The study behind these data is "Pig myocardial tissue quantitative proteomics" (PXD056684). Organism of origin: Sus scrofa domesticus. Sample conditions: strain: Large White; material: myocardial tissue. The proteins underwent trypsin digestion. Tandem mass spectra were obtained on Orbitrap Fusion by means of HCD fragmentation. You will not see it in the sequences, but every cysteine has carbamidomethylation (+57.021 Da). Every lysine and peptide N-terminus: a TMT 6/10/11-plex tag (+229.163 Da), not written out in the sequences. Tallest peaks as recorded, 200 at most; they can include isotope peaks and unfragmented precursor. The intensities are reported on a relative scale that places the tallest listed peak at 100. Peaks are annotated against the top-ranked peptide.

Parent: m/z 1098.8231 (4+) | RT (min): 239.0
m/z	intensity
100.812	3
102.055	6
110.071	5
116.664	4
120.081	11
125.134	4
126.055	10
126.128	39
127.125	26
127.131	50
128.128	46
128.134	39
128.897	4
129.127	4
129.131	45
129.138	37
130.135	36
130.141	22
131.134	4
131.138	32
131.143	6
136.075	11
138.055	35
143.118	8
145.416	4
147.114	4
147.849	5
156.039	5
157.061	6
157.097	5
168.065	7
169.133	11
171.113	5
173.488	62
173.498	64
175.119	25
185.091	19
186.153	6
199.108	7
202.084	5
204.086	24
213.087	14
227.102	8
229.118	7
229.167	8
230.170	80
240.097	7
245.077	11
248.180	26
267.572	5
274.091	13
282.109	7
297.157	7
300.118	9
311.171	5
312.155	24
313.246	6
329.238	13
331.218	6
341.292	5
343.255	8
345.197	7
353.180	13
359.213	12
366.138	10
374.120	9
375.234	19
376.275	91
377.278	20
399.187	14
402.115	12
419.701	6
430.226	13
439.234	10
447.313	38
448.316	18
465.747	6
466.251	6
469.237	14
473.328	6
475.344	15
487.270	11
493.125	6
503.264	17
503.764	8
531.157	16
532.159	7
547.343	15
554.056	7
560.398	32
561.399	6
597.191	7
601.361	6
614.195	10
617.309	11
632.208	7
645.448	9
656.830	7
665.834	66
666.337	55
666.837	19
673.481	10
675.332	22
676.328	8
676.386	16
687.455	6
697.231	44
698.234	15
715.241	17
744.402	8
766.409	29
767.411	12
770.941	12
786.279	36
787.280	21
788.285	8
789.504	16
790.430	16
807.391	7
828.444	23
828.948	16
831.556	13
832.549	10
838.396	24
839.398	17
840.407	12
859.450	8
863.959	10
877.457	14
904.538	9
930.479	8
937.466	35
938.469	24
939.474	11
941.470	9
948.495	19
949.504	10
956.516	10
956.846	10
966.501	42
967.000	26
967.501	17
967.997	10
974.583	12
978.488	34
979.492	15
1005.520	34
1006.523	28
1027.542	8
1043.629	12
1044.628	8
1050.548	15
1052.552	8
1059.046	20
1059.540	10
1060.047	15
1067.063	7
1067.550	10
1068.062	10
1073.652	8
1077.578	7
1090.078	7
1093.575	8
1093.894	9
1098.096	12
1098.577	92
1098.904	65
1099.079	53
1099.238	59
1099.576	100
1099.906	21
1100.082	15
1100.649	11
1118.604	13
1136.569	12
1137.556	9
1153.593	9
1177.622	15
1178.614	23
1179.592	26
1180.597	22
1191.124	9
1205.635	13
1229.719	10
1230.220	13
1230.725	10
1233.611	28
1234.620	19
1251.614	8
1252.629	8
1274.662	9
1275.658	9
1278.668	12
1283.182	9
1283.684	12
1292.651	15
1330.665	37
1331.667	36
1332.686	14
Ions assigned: intact tag 230.170, y(12)++ 665.834, y(12)++ isotope 666.337, tag reporter 127.131, tag reporter 128.128, tag reporter 129.131, tag reporter 128.134, tag reporter 126.128, tag reporter 129.138, y(12) 1330.665, y(12) isotope 1331.667, tag reporter 130.135, y(8) 978.488, b(8) 1005.520, tag reporter 131.138, y(6) 766.409, b(8) isotope 1006.523, y(11) 1233.611, tag reporter 127.125, y(1) 175.119, int. PVD 312.155, tag reporter 130.141, b(7) 948.495, y(11) isotope 1234.620, y(12)++ 2nd isotope 666.837, y(3) 375.234, b(4) 676.386, b(5) 790.430, y(8) isotope 979.492, b(3) 547.343, b(6) 877.457, int. SPVD 399.187, b(10) 1205.635, b(1) 329.238, b(9) 1118.604, int. PPGT 353.180, b(21)++ isotope 1283.684, y(6) isotope 767.411, immonium F 120.081, y(11)++ 617.309, immonium Y 136.075, b(7) isotope 949.504, int. PSD 300.118, b(21)++ 1283.182, b(19)++ 1191.124, b(11)-H2O 1274.662, b(11)-H2O isotope 1275.658, y(18)-NH3++ 941.470, b(6)-H2O 859.450, b(7)-H2O 930.479, b(17)++ 1067.063, int. PSD-H2O 282.109, y(12)-H2O++ 656.830, tag reporter 131.143, immonium E 102.055, tag reporter 129.127, tag reporter 131.134
Likeliest peptide: VFAENSAGLSSPSDPSKFTLAVSPVDPPGTPDYIDVTR, 0.99
Modified residues: only the fixed ones
Molecular formula: C191[13C]8H309N45[15N]2O64
Intensity explained: 36%
Bond coverage: 18 of 37
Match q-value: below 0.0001